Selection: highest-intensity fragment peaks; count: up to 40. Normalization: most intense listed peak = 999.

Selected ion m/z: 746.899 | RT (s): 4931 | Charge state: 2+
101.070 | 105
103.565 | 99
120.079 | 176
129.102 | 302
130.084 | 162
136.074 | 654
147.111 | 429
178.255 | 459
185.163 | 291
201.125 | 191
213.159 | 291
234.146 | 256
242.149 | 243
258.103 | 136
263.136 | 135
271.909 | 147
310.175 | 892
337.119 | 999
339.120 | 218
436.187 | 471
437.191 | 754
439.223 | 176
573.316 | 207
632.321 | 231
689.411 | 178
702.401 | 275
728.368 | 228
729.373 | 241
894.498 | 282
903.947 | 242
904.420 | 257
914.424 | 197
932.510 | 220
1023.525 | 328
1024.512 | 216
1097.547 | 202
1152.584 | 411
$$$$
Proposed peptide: VLQEELQTIEYK, 99%
Calculated mass: 1491.7821 Da | Intensity explained: 40% | Cleavages seen: 7 of 11 | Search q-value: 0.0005 | Precursor neutral mass: 1491.783 Da
Labelled peaks:
101.070 imm. Q
129.102 y1-H2O
130.084 y1-NH3
136.074 imm. Y
147.111 y1
185.163 a2
213.159 b2
310.175 y2
439.223 y3
632.321 y10-NH3(2+)
894.498 y7
1023.525 y8
1152.584 y9

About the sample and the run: Conditions of this sample: organism: Saccharomyces cerevisiae. Digestion enzyme: trypsin. Fragmented by HCD.